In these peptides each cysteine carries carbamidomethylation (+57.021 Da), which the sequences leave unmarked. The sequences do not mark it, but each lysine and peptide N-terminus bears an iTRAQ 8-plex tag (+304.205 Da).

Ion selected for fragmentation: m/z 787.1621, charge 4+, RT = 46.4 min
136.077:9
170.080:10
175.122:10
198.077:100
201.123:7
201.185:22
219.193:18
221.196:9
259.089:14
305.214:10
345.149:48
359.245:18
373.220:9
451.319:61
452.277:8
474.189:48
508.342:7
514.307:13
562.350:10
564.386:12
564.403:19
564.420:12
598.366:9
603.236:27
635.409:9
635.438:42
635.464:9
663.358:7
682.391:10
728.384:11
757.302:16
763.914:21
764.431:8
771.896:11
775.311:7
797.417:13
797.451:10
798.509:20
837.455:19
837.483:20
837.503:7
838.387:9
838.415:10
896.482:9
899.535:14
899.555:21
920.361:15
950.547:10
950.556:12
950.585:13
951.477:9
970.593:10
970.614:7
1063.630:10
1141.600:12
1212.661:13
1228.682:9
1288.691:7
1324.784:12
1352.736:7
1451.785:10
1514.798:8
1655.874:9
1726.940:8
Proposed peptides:
  KGDTDSVACLAMFGSLELQPEIR, 75%
Fragment matches: 175.12 = y_1, 305.21 = tag ion, 514.31 = y_4, 771.90 = b_9++, 1141.60 = y_10, 1212.66 = b_6, 1288.69 = y_11, 1655.87 = b_10, 1726.94 = b_11

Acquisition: Derived from Arachis hypogaea. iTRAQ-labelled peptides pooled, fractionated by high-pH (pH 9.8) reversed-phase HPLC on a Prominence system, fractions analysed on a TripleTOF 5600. The sample: run type: fraction series; material: shell; extract: high-pH reversed-phase peptide fraction; itraq channels: mixed treatment conditions. Proteins were digested with trypsin. Note that the instrument was TripleTOF 5600.